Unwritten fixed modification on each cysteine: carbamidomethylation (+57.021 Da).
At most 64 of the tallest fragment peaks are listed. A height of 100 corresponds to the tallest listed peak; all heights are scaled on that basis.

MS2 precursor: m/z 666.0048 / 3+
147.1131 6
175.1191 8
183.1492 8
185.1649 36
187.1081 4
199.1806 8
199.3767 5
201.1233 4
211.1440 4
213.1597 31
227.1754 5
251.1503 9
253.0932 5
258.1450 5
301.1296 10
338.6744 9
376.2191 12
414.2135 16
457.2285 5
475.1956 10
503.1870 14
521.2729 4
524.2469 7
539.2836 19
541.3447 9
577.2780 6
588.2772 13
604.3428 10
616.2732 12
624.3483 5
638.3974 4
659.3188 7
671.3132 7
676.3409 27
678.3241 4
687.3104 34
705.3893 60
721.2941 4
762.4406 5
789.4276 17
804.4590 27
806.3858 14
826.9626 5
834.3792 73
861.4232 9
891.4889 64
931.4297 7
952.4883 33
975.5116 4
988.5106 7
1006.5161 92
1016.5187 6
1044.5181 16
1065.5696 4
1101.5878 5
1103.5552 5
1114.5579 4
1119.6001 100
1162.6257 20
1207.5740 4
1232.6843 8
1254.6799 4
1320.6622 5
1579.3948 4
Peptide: YSDHIAFPIYLHYTQK 0.99
Mods: none; Elemental formula: C96H134N22O25; Monoisotopic mass: 1994.9890 Da; Backbone bonds with an ion: 12 of 15; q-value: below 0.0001; Source protein: Chaperone protein HtpG (htpG, A0AAE6M825); Residues: 206-221; Precursor neutral mass: 1994.993 Da
What each peak is: 147.1131: y1 +K, 376.2191: y3 +TQ, 539.2836: y4 +Y, 676.3409: y5 +H, 338.6744: y5++, 789.4276: y6 +L, 952.4883: y7 +Y, 1065.5696: y8 +I, 1162.6257: y9 +P, 503.1870: b4, 616.2732: b5 +I, 687.3104: b6 +A, 834.3792: b7 +F, 931.4297: b8 +P, 1044.5181: b9 +I, 1207.5740: b10 +Y, 1320.6622: b11 +L, 861.4232: b14++ +HYT, 258.1450: y2-NH3, 521.2729: y4-H2O, 659.3188: y5-NH3, 475.1956: a4, 588.2772: a5, 806.3858: a7, 1016.5187: a9, 414.2135: internal YLH, 577.2780: internal YLHY, 624.3483: internal PIYLH
Probably co-isolated: VLLDSVTTNLTR [z=2] - 175.1191: y1, 213.1597: b2, 604.3428: y5, 705.3893: y6, 804.4590: y7, 891.4889: y8, 1006.5161: y9, 1119.6001: y10, 1232.6843: y11

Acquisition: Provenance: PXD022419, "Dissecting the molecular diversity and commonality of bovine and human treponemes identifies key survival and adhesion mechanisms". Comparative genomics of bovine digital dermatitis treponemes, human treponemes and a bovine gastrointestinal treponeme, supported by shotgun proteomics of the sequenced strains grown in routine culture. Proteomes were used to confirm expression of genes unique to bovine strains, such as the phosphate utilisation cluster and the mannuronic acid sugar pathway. The sample: organism: Treponema phagedenis; material: cell pellet. The enzyme used for digestion was trypsin. Tandem mass spectra were obtained on Q Exactive.